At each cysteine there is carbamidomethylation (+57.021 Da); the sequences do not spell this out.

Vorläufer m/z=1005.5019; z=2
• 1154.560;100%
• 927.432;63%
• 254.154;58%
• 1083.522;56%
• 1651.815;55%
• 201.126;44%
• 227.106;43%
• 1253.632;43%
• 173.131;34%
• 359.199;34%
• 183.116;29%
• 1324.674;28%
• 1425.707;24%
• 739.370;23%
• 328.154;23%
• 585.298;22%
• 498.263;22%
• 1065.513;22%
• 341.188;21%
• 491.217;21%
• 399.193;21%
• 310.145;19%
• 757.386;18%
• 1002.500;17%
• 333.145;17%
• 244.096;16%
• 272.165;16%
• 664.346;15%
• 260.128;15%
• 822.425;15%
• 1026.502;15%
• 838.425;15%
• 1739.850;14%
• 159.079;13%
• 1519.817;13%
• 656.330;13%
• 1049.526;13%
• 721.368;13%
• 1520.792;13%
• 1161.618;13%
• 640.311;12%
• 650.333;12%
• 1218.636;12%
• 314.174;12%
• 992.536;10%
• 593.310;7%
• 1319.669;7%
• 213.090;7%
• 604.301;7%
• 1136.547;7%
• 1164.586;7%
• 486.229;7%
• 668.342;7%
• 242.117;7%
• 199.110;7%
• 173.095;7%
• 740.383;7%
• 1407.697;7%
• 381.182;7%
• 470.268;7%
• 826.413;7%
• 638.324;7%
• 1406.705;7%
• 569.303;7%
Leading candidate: VTASPETAVAGVGHELGTAGDA [secure, 99%]
Chemical formula: C84H136N24O33
Monoisotopic mass: 2008.9702 Da
Mass error: +9.5 ppm
Intensity explained: 78%
Backbone bonds with an ion: 13 of 21
Source protein: Ubiquitin carboxyl-terminal hydrolase MINDY-2 (MINDY2, Q8NBR6)
Taxon: Homo sapiens
Neutral mass: 2008.989 Da
Order taken from the database: V1-T2, P5-E6, G13-E15, G17-T18, A19-A22
Ion assignments: 333.15 = y4 | 491.22 = y6 | 604.30 = y7 | 927.43 = y10 | 1026.50 = y11 | 1083.52 = y12 | 1154.56 = y13 | 1253.63 = y14 | 1324.67 = y15 | 1425.71 = y16 | 1651.82 = y18 | 826.41 = y18 2+ | 201.13 = b2 | 272.17 = b3 | 359.20 = b4 | 585.30 = b6 | 757.39 = b8 | 1406.71 = b15 | 244.10 = y3-H2O | 1065.51 = y12-H2O | 1136.55 = y13-H2O | 1407.70 = y16-H2O | 183.12 = b2-H2O | 254.15 = b3-H2O | 341.19 = b4-H2O | 668.34 = b7-H2O | 739.37 = b8-H2O | 173.13 = a2 | 159.08 = int(AS) | 173.10 = int(TA) | 199.11 = int(PE-CO) | 227.11 = int(PE) | 242.12 = int(TAS-H2O) | 260.13 = int(TAS) | 310.15 = int(PET-H2O) | 328.15 = int(PET) | 399.19 = int(PETA) | 498.26 = int(PETAV) | 569.30 = int(PETAVA)

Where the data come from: In terms of species, the sample is from Homo sapiens. Tandem mass spectra were obtained by HCD.